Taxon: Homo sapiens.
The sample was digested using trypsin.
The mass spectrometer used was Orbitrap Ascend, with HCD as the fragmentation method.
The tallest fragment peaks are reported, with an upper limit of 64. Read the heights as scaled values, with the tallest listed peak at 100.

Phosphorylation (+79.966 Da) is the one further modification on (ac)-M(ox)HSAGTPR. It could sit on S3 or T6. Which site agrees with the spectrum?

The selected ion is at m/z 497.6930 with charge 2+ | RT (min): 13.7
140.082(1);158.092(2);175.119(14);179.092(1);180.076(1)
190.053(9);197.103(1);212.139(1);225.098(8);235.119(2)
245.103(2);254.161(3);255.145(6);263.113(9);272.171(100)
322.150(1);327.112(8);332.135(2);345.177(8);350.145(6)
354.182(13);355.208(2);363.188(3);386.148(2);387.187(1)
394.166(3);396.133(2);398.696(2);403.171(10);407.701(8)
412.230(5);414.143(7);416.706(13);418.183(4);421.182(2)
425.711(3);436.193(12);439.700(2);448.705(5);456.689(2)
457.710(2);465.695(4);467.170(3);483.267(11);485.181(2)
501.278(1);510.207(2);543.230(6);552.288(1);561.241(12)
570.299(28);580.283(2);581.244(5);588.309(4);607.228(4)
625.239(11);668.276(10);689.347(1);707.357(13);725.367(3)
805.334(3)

T6 accounts for b(3) at 414.143, b(4) at 485.181 and y(5) at 581.244, which S3 cannot do. The residue carrying it is T6: (ac)-M(ox)HSAGT(ph)PR.

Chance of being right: 0.99
Explained peaks: y(1)-17 158.092, y(1) 175.119, b(1) 190.053, internal HS-28 197.103, internal HS 225.098, y(2)-18 254.161, y(2)-17 255.145, b(2)-64 263.113, y(2) 272.171, b(2) 327.112, b(3)-64 350.145, y(7)-98^2 354.182, y(3)-98 355.208, a(3) 386.148, y(7)-18^2 394.166, b(3)-18 396.133, y(7)^2 403.171, y(4)-98 412.230, b(3) 414.143, b(4)-64 421.182, parent-98^2 448.705, parent-64^2 465.695, b(4)-18 467.170, y(5)-98 483.267, b(4) 485.181, y(4) 510.207, y(6)-98 570.299, y(5) 581.244, b(6)-98 625.239, y(6) 668.276, y(7)-98 707.357, y(7) 805.334